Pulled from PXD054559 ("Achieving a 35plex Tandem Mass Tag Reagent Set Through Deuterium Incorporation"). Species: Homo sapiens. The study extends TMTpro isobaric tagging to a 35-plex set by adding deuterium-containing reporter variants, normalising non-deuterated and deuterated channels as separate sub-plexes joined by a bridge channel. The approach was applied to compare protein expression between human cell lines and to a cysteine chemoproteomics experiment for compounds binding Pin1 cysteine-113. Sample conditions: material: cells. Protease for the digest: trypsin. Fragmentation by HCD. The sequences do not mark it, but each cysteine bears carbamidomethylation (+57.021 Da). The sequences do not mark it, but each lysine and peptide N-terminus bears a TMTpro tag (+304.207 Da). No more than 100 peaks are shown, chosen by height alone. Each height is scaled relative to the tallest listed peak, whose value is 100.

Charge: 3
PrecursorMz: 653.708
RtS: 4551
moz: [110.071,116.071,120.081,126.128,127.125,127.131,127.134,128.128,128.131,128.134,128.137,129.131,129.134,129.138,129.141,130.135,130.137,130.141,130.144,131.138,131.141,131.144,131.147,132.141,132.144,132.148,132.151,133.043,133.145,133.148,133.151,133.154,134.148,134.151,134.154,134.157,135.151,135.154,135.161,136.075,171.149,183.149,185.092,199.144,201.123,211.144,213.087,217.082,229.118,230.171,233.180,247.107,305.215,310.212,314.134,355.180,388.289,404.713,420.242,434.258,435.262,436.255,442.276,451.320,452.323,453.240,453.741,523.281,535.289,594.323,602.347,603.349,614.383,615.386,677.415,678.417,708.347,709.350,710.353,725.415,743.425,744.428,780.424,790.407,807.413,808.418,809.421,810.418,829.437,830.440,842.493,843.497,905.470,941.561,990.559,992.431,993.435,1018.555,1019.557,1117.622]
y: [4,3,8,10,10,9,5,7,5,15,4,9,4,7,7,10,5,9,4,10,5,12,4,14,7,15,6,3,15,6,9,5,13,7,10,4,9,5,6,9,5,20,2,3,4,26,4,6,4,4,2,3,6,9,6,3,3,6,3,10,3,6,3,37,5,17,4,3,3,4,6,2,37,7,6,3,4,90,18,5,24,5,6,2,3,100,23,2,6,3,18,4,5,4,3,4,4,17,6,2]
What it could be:
1) MSADVPLVVEYK - very strong
PTMs: only the fixed ones; Chemical formula: C77[13C]14H149N15[15N]4O25S; Theoretical neutral mass: 1958.1044 Da; Matched intensity: 85%; Backbone bonds with an ion: 11 of 11; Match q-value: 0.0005; Protein: Proliferating cell nuclear antigen (PCNA, P12004); Organism: Homo sapiens; Neutral mass: 1958.102 Da; Residues whose order the peaks leave open: none
Peak annotations:
808.42,b5
709.35,b4
451.32,y1
614.38,y2
211.14,PL internal
743.43,y3
809.42,b5 iso1
183.15,PL-CO internal
842.49,y4
710.35,b4 iso1
1018.56,b7
133.15,reporter ion
128.13,reporter ion
132.15,reporter ion
132.14,reporter ion
134.15,reporter ion
131.14,reporter ion
126.13,reporter ion
131.14,reporter ion
127.13,reporter ion
134.15,reporter ion
130.14,reporter ion
310.21,VPL internal
127.13,reporter ion
130.14,reporter ion
133.15,reporter ion
129.13,reporter ion
136.08,Imm-Y
135.15,reporter ion
129.14,reporter ion
128.13,reporter ion
129.14,reporter ion
615.39,y2 iso1
132.14,reporter ion
134.15,reporter ion
436.26,b1
305.22,whole tag
1019.56,b7 iso1
780.42,a5
133.15,reporter ion
135.16,reporter ion
132.15,reporter ion
128.13,reporter ion
744.43,y3 iso1
171.15,VV-CO internal
133.15,reporter ion
725.42,y3-H2O
131.14,reporter ion
452.32,y1 iso1
905.47,b6
135.15,reporter ion
127.13,reporter ion
130.14,reporter ion
941.56,y5
128.14,reporter ion
201.12,VE-CO internal
130.14,reporter ion
131.15,reporter ion
843.50,y4 iso1
229.12,VE internal
594.32,b3
134.16,reporter ion
129.13,reporter ion
523.28,b2
199.14,VV internal
990.56,a7
1117.62,b8
810.42,b5 iso2
790.41,b5-H2O